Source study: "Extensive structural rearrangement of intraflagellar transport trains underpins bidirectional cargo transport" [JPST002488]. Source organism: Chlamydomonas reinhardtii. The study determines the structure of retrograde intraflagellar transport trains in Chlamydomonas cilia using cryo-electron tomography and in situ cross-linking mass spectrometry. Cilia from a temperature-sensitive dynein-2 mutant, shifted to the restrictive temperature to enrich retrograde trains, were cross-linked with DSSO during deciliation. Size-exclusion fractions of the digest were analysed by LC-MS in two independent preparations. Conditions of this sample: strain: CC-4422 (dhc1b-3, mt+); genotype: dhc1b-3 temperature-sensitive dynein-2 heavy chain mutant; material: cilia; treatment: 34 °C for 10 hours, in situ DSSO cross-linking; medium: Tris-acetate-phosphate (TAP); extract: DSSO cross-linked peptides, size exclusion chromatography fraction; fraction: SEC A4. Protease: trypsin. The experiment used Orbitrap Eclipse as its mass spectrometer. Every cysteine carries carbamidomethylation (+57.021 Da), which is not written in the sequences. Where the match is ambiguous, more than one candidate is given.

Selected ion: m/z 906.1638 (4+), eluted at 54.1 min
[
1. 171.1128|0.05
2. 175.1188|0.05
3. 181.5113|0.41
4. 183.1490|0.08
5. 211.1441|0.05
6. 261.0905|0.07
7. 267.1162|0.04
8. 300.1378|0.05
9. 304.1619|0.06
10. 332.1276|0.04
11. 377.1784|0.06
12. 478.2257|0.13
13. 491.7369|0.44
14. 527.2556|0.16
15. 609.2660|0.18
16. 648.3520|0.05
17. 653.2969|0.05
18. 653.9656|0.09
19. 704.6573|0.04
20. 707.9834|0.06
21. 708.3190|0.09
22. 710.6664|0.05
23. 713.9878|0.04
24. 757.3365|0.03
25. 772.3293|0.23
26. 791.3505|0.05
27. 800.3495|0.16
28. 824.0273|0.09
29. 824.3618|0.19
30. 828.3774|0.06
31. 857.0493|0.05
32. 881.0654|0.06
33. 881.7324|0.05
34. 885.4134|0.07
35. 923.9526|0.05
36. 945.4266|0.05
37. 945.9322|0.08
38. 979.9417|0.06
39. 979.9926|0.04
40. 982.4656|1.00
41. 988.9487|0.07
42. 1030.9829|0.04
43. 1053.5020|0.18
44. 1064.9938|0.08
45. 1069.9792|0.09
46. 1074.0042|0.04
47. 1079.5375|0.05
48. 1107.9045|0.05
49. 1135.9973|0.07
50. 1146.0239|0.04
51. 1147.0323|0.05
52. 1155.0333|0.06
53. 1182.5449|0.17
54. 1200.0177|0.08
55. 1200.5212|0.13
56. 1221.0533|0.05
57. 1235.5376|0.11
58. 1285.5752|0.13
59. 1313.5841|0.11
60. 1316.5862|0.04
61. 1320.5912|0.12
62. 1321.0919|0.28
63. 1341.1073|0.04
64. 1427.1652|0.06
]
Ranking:
- AVPAMSMAWLHKDSPMAYASYMEAPLYMTSDR (0.90)
Modifications: none; Elemental formula: C160H241N39O47S5; Bond coverage: 12 of 31; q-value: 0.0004
Peak labels: 171.1128: b2+ | 175.1188: y1+ | 183.1490: int. PL-CO | 211.1441: int. PL | 261.0905: int. ME | 300.1378: int. PAM | 332.1276: int. MEA | 377.1784: y3+ | 478.2257: y4+ | 491.7369: y8++ | 527.2556: y9++ | 609.2660: y5+ | 772.3293: y6+ | 857.0493: b23+++ | 885.4134: y7+ | 945.4266: b9+ | 982.4656: y8+ | 1053.5020: y9+ | 1064.9938: b20-NH3++ | 1146.0239: b21-H2O++ | 1155.0333: b21++ | 1182.5449: y10+ | 1313.5841: y11+ | 1320.5912: b24++ | 1321.0919: b24++ iso1